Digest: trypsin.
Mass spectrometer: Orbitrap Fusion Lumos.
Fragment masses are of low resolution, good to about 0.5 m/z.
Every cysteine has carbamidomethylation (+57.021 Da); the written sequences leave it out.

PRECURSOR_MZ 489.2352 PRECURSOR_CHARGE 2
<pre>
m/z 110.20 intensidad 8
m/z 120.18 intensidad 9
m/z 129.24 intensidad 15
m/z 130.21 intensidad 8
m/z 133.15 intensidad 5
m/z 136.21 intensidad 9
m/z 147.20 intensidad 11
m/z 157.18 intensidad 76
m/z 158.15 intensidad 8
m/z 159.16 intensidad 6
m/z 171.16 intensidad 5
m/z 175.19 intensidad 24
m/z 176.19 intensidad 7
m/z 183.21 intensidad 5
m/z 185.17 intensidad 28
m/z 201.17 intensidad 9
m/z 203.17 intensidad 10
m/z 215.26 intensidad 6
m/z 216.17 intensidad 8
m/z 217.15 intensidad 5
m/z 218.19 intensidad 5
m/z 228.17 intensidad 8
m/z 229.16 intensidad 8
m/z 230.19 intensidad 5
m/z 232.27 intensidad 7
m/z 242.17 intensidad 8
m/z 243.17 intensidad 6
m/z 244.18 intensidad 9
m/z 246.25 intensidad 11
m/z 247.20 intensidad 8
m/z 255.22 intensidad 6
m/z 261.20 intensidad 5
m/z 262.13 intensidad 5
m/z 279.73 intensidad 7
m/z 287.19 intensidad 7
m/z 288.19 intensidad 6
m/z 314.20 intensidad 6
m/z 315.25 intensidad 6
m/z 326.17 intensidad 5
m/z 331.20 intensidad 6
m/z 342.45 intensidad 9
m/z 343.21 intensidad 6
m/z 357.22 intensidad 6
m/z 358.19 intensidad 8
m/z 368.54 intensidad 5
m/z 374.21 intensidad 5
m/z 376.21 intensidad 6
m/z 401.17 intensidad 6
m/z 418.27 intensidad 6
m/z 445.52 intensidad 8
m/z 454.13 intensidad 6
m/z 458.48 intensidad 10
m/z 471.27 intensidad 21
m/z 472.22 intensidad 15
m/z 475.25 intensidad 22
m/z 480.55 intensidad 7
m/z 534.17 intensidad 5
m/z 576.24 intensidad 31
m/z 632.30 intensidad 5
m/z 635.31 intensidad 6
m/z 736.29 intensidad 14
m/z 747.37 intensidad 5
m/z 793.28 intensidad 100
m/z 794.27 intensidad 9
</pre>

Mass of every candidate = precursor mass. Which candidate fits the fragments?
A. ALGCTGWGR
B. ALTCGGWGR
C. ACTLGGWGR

Result: A, ALGCTGWGR. The b and y ions that match come to 12 for A, 7 for B and 5 for C.

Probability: 99%
Peaks accounted for:
175.19,y1
232.27,y2
418.27,y3
475.25,y4
576.24,y5
736.29,y6
793.28,y7
185.17,b2
242.17,b3
401.17,y3-17
157.18,a2
374.21,a4
794.27,y7 iso1